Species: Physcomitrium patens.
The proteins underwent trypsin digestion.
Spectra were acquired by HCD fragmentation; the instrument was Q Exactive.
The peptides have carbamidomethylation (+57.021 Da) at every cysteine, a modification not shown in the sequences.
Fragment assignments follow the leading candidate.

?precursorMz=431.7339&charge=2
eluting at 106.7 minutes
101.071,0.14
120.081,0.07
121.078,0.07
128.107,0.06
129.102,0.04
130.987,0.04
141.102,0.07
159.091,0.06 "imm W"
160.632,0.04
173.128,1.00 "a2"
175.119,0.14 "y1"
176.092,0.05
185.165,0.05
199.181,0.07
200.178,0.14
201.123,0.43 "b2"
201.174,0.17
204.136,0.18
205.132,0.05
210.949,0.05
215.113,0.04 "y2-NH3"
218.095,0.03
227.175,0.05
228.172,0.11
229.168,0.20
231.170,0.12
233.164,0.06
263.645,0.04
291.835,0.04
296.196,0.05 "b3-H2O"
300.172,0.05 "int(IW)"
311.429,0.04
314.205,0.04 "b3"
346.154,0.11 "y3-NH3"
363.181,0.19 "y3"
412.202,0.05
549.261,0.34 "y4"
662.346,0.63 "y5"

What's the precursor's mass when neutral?
Mass (neutral) 861.453 Da, computed as (m/z − 1.00728) × 2.

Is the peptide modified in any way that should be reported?
No, nothing to report.

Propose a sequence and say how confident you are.
TVIWMGR (90%)

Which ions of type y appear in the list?
y1, y3, y4 and y5.